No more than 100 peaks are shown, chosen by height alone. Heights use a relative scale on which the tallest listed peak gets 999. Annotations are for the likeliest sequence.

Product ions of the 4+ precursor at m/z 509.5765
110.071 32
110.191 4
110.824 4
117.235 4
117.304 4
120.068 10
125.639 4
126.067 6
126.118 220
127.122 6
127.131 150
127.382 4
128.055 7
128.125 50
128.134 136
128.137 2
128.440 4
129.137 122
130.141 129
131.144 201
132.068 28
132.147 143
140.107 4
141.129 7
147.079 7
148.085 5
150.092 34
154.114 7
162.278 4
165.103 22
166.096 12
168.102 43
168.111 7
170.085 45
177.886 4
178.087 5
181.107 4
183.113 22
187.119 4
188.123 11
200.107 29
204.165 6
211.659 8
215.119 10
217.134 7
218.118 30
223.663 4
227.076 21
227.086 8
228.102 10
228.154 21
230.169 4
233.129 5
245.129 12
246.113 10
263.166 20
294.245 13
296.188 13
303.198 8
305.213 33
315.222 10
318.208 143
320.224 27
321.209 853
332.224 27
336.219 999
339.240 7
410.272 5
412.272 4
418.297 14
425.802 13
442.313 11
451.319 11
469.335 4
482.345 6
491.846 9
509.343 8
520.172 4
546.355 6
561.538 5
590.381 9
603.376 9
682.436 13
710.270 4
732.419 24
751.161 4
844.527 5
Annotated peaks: y1 +K(tmtpro) at 451.319 | y2^2 +K(tmtpro) at 442.313 | y3^2 +V at 491.846 | b1 +(tmtpro)-L at 418.297 | b2 +Q at 546.355 | b3 +G at 603.376 | b4 +E at 732.419 | imm(H) at 110.071 | intact tag at 305.213 | reporter ion at 126.118 | reporter ion at 127.122 | reporter ion at 127.131 | reporter ion at 128.125 | reporter ion at 128.134 | reporter ion at 128.137 | reporter ion at 129.137 | reporter ion at 130.141 | reporter ion at 131.144 | reporter ion at 132.147
Peptide: (tmtpro)-LQGEIAHVK(tmtpro)K(tmtpro)
Match confidence: fairly high, 90%
Formula: C74[13C]21H162N18[15N]6O23
Theoretical neutral mass: 2034.2771 Da
Intensity explained: 33%
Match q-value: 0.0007
From protein: Keratin, type II cytoskeletal 2 epidermal (KRT2, P35908)
Position in protein: 406-415

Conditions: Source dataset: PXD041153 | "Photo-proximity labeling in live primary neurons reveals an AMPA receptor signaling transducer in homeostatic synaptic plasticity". Species: Rattus norvegicus. Sample conditions: material: primary neurons. Peptides were produced with trypsin as the protease. Mass spectrometer used: Orbitrap Exploris 480. These are deconvoluted peaks, so an ion of higher charge, the precursor included, can appear at its 1+ m/z.